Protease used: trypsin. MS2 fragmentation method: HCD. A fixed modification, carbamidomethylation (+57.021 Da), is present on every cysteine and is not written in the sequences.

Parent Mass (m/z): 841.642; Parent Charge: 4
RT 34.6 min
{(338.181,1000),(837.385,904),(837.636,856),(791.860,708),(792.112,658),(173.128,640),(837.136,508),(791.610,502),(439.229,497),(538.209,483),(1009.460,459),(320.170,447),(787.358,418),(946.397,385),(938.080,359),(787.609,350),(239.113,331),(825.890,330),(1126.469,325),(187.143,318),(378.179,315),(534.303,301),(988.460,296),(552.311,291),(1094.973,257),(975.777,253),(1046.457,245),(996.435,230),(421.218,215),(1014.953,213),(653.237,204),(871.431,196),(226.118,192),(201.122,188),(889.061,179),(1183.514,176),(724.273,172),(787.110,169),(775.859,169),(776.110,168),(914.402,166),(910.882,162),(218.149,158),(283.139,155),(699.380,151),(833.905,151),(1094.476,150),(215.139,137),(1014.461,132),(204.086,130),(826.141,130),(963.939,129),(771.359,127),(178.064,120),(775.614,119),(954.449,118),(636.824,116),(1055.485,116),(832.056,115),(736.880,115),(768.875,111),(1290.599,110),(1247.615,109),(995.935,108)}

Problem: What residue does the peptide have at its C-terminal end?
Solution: Lysine, symbol K.

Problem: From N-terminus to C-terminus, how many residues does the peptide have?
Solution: The peptide has 29 residues.

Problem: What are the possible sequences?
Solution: SLHTLFGDKLCTVATLRETYGEM[Oxidation]ADCCAK
Match confidence: 99%

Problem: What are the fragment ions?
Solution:
  338.18 b3
  837.39 precursor-NH3^4
  837.64 precursor-NH3^4 13C
  791.86 y27^4 13C
  792.11 y27^4 13C2
  173.13 a2
  837.14 precursor-H2O^4
  791.61 y27^4
  439.23 b4
  538.21 y4
  1009.46 y26^3
  320.17 b3-H2O
  946.40 y16^2
  938.08 y24^3
  239.11 HT internal
  1126.47 y19^2
  187.14 TL-CO internal
  378.18 y3
  534.30 b5-H2O
  552.31 b5
  1094.97 y19-CH4SO^2 13C
  975.78 y25^3
  1046.46 y18^2
  996.44 y17^2 13C
  421.22 b4-H2O
  653.24 y5
  871.43 b8
  201.12 b2
  889.06 y23^3
  724.27 y6
  914.40 y16-CH4SO^2
  910.88 y15^2
  218.15 y2
  699.38 b6
  1094.48 y19-CH4SO^2
  215.14 TL internal
  1014.46 y18-CH4SO^2
  963.94 y17-CH4SO^2
  636.82 b11^2
  736.88 b13^2
  995.94 y17^2